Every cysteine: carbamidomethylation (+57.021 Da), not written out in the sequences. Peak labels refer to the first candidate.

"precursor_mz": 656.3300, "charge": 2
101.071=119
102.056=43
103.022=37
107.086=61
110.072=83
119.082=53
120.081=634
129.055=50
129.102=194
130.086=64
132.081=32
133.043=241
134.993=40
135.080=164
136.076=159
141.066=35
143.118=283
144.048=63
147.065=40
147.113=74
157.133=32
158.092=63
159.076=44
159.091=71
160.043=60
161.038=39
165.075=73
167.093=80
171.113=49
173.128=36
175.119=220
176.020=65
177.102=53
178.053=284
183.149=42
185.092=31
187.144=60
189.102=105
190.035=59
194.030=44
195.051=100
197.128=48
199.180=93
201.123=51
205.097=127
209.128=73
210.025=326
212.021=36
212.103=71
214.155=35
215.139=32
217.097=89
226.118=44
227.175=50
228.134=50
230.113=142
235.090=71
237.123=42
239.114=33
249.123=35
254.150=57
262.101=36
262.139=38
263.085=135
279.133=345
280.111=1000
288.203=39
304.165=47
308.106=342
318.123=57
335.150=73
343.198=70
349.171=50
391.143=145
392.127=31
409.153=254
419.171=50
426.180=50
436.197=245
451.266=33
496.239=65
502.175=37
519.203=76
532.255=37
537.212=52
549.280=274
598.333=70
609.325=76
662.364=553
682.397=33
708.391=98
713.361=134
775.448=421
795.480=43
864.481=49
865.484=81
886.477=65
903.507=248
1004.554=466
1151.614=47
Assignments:
175.119: y1 +R
335.150: y2 +C
436.197: y3 +T
549.280: y4 +L
662.364: y5 +L
775.448: y6 +I
903.507: y7 +Q
1004.554: y8 +T
1151.614: y9 +F
308.106: b2 +CF
409.153: b3 +T
537.212: b4 +Q
158.092: y1-17
318.123: y2-17
419.171: y3-17
532.255: y4-17
886.477: y7-17
391.143: b3-18
519.203: b4-18
133.043: a1
280.111: a2
187.144: LT-28 internal
197.128: LT-18 internal
199.180: IL-28 internal
212.103: TQ-18 internal
215.139: LT internal
227.175: IL internal
230.113: TQ internal
249.123: FT internal
343.198: TQI internal
101.071: imm Q
120.081: imm F
Proposed sequence: CFTQILLTCR
Chance of being right: 50%
Competing matches: CFTQILITCR (50%)

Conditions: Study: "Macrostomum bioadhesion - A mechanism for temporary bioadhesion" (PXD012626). Species sampled: Macrostomum lignano. Protease: trypsin. Recorded with HCD fragmentation (instrument: Q Exactive).